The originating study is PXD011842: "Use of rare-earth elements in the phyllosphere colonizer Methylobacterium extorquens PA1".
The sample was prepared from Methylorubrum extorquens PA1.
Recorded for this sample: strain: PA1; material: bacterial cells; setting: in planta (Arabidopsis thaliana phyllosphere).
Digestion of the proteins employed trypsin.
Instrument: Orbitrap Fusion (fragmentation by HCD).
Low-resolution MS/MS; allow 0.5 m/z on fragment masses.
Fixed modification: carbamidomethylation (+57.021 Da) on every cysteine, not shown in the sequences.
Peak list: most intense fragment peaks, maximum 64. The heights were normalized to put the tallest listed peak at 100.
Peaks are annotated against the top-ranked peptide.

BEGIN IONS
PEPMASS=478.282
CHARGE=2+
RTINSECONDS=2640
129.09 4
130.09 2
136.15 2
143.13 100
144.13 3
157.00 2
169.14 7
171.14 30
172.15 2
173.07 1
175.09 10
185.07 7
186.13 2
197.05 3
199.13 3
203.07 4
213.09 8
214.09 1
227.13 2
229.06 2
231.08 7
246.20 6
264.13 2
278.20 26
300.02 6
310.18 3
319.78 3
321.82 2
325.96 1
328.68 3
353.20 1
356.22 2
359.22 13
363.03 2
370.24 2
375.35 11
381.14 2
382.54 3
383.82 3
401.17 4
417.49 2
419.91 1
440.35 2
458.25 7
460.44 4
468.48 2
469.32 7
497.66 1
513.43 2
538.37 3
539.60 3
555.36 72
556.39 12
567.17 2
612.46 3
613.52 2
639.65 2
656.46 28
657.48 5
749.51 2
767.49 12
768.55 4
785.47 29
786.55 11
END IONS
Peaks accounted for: a2 143.13; y5 555.36; b2 171.14; y7 785.47; y6 656.46; y5²⁺ 278.20; y3 359.22; y7-H2O 767.49; y5 isotope 556.39; y7 isotope 786.55; y1 175.09; y4 458.25; prec-H2O²⁺ 469.32; b3 300.02; y2 246.20; y6 isotope 657.48; y7-H2O isotope 768.55; b4 401.17; y5-NH3 538.37; y6²⁺ 328.68
Interpretation: GIETPVLAR (0.99)
PTMs: none
Formula: C42H74N12O13
Calculated mass: 954.5498 Da
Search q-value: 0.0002
Protein: 2-dehydropantoate 2-reductase (panE, A0AAX3W9E3)
Organism: Methylorubrum extorquens
Observed mass: 954.549 Da